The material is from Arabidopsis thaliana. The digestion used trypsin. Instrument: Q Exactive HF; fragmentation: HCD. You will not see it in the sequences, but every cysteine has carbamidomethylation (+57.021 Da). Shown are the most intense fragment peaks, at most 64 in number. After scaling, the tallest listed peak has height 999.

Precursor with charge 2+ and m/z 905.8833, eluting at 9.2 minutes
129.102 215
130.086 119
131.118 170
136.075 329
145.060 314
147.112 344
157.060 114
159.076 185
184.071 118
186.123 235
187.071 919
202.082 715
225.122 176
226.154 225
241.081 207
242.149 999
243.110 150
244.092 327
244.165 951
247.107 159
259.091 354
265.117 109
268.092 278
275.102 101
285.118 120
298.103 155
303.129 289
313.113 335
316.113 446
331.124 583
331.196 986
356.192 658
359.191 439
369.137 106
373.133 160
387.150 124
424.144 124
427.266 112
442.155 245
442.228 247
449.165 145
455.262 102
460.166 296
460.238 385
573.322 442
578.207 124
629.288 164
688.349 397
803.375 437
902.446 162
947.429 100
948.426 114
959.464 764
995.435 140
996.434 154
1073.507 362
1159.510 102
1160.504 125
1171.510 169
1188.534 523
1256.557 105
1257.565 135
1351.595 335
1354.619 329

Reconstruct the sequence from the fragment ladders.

The precursor, m/z 905.8833 with charge state 2+, has neutral mass 1809.752 Da.

y ions read from the C-terminal end; the starting point is water plus a proton (19.018):
y1 147.112: +128.094 = K
y2 244.165: +97.053 = P
y3 331.196: +87.031 = S
y4 460.238: +129.042 = E
y5 573.322: +113.084 = L/I
y6 688.349: +115.027 = D
y7 803.375: +115.026 = D
y8 902.446: +99.071 = V
y9 959.464: +57.018 = G
y10 1073.507: +114.043 = N
y11 1188.534: +115.027 = D
y12 1351.595: +163.061 = Y
From the last y ion to the intact peptide (MH+): 459.16 = residues not identified by this step

For the b series, read from the N-terminus and start from a proton (1.007):
b2 145.060: +144.053 = a gap consistent with G + S
b3 202.082: +57.022 = G
b4 331.124: +129.042 = E
b5 460.166: +129.042 = E

These steps get as far as <gap 144.053>GEEYDNGVDDLESPK, leaving the gaps open. Any L could be I.

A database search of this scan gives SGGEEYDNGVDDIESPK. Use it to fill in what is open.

The gap of 144.053 is SG, calculated 144.053.
Total: 1809.754 Da calculated, 1809.752 Da from the precursor.

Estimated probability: 99%
Fragment assignments: 129.102 is y1-H2O, 130.086 is y1-NH3, 136.075 is Y immonium, 145.060 is b2, 147.112 is y1, 159.076 is internal-GE-CO, 184.071 is b3-H2O, 187.071 is internal-GE, 202.082 is b3, 226.154 is y2-H2O, 241.081 is internal-EE-H2O, 244.092 is internal-GGE, 244.165 is y2, 259.091 is internal-EE, 298.103 is internal-GEE-H2O, 303.129 is a4, 313.113 is b4-H2O, 316.113 is internal-GEE, 331.124 is b4, 331.196 is y3, 373.133 is internal-GGEE, 387.150 is internal-GVDD, 442.155 is b5-H2O, 442.228 is y4-H2O, 460.166 is b5, 460.238 is y4, 573.322 is y5, 688.349 is y6, 803.375 is y7, 902.446 is y8, 959.464 is y9, 1073.507 is y10, 1171.510 is y11-NH3, 1188.534 is y11, 1351.595 is y12